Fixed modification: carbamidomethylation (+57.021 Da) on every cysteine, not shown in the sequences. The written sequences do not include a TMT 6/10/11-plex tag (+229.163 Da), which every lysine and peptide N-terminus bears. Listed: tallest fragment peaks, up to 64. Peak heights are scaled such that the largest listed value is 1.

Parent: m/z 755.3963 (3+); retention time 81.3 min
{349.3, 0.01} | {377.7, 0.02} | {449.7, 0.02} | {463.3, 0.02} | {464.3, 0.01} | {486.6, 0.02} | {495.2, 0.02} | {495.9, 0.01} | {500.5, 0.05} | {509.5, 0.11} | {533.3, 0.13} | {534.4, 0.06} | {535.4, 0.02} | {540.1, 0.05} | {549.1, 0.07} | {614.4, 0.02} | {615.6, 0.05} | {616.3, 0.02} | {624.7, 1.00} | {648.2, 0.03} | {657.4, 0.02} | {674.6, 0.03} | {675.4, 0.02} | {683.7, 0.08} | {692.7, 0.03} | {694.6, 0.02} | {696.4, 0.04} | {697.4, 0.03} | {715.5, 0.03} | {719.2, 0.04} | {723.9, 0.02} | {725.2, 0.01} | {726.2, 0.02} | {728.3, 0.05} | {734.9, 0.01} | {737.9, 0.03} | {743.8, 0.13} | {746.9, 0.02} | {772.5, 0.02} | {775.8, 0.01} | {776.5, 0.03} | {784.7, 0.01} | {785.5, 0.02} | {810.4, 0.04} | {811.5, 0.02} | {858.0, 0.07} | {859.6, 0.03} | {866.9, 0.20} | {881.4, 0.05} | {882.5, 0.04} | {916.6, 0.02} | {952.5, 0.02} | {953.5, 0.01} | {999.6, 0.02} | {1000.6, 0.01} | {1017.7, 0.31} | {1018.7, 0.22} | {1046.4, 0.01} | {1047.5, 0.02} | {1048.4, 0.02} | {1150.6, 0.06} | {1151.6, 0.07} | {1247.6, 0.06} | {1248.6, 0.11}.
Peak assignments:
mz,ion
533.3,y5+
696.4,y6+
810.4,y7+
881.4,y8+
1150.6,y11+
1247.6,y12+
624.7,y12++
715.5,b5+
859.6,b7+
916.6,b8+
1017.7,b9+
509.5,b9++
866.9,b16++
737.9,y15-H2O++
683.7,b13-H2O++
534.4,y5+ 13C
811.5,y7+ 13C
1018.7,b9+ 13C
Possible sequences:
1. ALSLTGSGTPPTAANYPSSSR - very strong
Theoretical neutral mass: 2263.1647 Da
Error: +1.0 ppm
Bonds covered: 9 of 20
From protein: Serine/arginine repetitive matrix protein 2 (SRRM2, Q9UQ35)
Protein positions: 2308-2328
Organism: Homo sapiens
Observed mass: 2263.167 Da
Order not fixed by the main ion series: A1-T5, G6-S7, P11-A13, P17-R21

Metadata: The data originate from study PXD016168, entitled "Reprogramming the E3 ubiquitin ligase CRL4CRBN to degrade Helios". The sample analysed here came from Homo sapiens. Sample conditions: run type: fraction series; strain: Jurkat; material: cells; health: T-cell acute lymphoblastic leukemia cell line; time: 4 hours; tmt channels: vehicle (DMSO) x3, ALV1 1 µM, ALV2 1 µM; fraction: 8. The digest was prepared with trypsin. For these measurements the instrument was Orbitrap Fusion Lumos and fragmentation was done by CID. Fragment tolerance: 0.5 m/z.